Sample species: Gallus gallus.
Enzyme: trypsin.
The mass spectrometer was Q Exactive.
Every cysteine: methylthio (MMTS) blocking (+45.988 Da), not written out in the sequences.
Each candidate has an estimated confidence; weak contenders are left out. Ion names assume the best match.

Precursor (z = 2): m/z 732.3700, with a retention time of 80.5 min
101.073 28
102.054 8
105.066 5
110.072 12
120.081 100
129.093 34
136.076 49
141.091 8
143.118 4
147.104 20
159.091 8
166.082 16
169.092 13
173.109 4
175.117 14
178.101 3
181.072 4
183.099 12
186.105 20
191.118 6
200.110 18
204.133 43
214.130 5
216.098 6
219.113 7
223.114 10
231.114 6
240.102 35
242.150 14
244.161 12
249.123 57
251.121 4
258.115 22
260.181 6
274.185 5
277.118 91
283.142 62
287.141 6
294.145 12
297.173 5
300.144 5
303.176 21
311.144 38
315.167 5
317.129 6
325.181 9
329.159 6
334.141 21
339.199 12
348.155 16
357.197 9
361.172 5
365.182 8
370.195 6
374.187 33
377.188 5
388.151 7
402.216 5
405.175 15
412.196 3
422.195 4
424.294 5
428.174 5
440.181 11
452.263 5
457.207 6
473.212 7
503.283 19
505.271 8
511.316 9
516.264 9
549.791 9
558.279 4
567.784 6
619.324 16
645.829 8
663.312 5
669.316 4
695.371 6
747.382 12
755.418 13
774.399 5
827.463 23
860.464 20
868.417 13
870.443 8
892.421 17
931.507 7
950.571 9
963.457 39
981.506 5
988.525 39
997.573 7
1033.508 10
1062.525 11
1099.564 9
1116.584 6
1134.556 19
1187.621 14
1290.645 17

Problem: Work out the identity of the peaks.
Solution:
* 120.081 = immonium F
* 277.118 = b2
* 249.123 = a2
* 204.133 = y2
* 988.525 = y10
* 860.464 = y8
* 619.324 = y6
* 348.155 = b3
* 1187.621 = y12
* 242.150 = internal-GAL
* 747.382 = y7
* 1099.564 = y11-NH3
* 102.054 = immonium E
* 931.507 = y9
* 1116.584 = y11
* 317.129 = internal-NMA

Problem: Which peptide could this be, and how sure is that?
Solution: FEAQGALQNMAVGK
Confidence in the match: 99%